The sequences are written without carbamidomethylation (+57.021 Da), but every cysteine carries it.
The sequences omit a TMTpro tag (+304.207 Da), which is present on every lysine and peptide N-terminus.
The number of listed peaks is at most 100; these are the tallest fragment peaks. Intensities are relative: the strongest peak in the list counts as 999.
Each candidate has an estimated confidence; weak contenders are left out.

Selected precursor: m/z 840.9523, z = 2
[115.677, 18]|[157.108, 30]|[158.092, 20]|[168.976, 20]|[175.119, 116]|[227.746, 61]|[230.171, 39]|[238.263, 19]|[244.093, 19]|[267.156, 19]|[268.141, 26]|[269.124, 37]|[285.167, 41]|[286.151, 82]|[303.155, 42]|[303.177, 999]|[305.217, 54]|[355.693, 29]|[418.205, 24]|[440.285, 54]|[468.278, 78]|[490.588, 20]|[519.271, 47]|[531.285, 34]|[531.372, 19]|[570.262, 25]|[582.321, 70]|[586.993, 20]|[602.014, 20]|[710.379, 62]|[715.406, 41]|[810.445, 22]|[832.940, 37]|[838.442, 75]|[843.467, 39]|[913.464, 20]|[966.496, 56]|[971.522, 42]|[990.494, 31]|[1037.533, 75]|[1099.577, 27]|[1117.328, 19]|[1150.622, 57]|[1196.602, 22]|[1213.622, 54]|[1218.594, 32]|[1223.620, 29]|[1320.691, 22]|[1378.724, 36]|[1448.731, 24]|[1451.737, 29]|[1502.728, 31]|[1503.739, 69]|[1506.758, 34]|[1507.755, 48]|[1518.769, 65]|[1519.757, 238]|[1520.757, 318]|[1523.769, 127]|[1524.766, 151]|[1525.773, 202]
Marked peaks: 157.108 y1-H2O; 158.092 y1-NH3; 175.119 y1; 244.093 DQ internal; 285.167 y2-H2O; 286.151 y2-NH3; 303.177 y2; 418.205 y3; 440.285 a1; 468.278 b1; 531.285 y4; 582.321 b2; 710.379 b3; 715.406 y6; 810.445 a4; 838.442 b4; 843.467 y7; 966.496 b5; 971.522 y8; 1037.533 b6; 1099.577 y9; 1150.622 b7; 1196.602 y10-NH3; 1213.622 y10; 1378.724 b9
Candidate sequences:
1) YNQQQALIDQR	almost certain
Modified residues: only the fixed ones
Calculated monoisotopic mass: 1679.8916 Da
Mass error: -0.9 ppm
Intensity explained: 52%
From protein: Centrosomal protein of 70 kDa (CEP70, Q8NHQ1)
Position in protein: 337-347
Organism: Homo sapiens

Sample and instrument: Sample species: Homo sapiens. Protease: trypsin. Peptides were fragmented with HCD.